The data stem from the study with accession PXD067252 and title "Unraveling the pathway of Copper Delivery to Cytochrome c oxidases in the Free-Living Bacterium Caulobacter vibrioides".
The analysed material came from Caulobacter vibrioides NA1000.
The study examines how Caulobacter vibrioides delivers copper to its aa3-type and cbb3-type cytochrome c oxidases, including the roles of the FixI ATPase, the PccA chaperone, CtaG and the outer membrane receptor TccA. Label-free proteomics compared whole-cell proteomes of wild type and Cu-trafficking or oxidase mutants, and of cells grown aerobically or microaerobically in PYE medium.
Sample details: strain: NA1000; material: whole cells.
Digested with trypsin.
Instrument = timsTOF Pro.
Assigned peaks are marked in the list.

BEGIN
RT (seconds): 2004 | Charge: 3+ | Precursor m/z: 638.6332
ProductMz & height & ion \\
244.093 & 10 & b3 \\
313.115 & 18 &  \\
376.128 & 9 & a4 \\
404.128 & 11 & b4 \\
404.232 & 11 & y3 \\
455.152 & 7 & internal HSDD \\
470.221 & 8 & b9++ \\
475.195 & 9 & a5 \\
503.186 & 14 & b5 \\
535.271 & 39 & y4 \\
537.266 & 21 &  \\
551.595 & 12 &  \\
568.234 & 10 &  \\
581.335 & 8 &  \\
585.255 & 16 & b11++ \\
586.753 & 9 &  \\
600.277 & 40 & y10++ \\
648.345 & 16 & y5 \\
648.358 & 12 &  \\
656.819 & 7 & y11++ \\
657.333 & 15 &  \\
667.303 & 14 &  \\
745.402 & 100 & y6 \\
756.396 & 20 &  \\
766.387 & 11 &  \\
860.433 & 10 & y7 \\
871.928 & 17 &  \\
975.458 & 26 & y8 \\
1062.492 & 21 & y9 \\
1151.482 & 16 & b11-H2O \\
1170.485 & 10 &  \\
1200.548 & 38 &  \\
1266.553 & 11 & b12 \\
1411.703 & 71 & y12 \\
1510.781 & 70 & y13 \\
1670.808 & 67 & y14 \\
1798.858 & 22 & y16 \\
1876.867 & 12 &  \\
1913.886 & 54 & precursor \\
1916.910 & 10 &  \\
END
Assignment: N(+0.98)GAC(+57.02)VVIHSDDPIMTQR (confidence 0.95)
Elemental formula: C78H128N24O28S2 | Error: +0.3 ppm | Bonds covered: 13 of 16 | Species: Caulobacter vibrioides | Neutral mass: 1912.878 Da | Order taken from the database: G2-A3, T15-R17